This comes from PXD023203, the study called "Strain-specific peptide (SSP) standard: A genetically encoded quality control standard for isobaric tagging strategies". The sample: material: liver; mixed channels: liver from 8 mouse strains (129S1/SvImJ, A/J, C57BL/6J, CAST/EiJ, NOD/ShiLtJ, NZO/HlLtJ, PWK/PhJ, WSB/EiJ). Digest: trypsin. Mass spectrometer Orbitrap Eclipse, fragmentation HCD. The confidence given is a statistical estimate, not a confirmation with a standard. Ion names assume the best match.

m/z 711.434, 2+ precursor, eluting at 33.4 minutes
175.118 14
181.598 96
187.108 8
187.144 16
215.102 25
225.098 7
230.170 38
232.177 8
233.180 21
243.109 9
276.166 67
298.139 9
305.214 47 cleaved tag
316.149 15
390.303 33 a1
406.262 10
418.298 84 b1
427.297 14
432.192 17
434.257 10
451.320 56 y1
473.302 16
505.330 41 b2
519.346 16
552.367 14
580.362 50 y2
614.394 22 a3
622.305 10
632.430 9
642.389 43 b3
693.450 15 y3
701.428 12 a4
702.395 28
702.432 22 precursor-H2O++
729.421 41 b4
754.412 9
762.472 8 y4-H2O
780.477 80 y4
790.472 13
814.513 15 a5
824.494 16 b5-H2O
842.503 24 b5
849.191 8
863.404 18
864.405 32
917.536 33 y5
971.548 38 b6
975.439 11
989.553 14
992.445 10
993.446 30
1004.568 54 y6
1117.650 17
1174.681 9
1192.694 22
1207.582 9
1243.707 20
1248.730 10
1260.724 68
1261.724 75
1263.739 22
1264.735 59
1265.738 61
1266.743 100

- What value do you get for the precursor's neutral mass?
  1420.853 Da, where the mass equals 2 times (m/z − 1.00728).

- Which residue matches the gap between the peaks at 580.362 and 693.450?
  The observed gap, 113.088, agrees with the residue mass of leucine or isoleucine (L/I), 113.084.

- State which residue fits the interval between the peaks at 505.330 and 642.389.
  They sit 137.059 apart, and that matches histidine (H) (residue mass 137.059).

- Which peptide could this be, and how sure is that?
  (+304.21)-LSHSIEK(+304.21) [0.99]

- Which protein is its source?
  Retinol dehydrogenase 7 (Rdh7, O88451), residues 218 to 224.

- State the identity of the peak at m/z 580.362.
  What appears at m/z 580.362 is y2, namely the last 2 residues (EK), charge 1+.

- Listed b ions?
  b1, b2, b3, b4, b5 and b6.